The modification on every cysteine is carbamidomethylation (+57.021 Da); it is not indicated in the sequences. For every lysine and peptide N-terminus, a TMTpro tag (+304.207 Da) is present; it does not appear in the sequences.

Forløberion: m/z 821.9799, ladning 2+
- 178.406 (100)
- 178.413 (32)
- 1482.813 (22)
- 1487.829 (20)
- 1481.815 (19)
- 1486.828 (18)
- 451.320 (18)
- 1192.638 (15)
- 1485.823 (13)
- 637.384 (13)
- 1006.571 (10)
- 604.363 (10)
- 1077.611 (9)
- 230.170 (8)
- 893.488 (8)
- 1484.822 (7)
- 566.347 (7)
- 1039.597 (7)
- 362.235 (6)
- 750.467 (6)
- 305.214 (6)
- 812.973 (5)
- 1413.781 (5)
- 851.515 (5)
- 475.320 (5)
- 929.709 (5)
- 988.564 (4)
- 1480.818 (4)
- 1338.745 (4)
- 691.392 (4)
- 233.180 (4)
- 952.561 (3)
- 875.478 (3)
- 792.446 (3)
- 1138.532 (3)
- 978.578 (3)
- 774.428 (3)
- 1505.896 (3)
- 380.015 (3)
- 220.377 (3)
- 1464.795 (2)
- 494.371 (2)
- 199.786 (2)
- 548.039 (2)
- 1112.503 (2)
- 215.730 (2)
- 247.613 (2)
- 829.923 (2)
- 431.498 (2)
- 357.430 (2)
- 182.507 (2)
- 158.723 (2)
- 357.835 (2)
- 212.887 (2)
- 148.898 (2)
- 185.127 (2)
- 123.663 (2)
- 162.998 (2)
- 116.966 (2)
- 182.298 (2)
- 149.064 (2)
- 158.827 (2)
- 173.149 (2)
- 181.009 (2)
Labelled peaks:
* 451.320 = y1
* 566.347 = y2
* 637.384 = y3
* 750.467 = y4
* 851.515 = y5
* 952.561 = y6
* 1039.597 = y7
* 362.235 = b1
* 475.320 = b2
* 604.363 = b3
* 691.392 = b4
* 792.446 = b5
* 893.488 = b6
* 1006.571 = b7
* 1077.611 = b8
* 1192.638 = b9
* 774.428 = b5-H2O
* 875.478 = b6-H2O
* 988.564 = b7-H2O
* 978.578 = a7
* 812.973 = parent-H2O²⁺
* 305.214 = intact tag
First choice: GLESTTLADK
How sure: 0.99
Precursor mass error: +1.1 ppm
Residues the ladder does not order: none

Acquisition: The analysed material came from Homo sapiens. Experimental condition: strain: HCT116; material: cell lysate; extract: soluble fraction after 48-58 °C heat gradient; multiplexed treatments: water control, O-acetyl-ADP-ribose, ADP-ribose, nicotinamide, NAD, AMP (1 mM each). Digestion protease: trypsin. The instrument was Orbitrap Fusion Lumos, and the fragmentation method was HCD.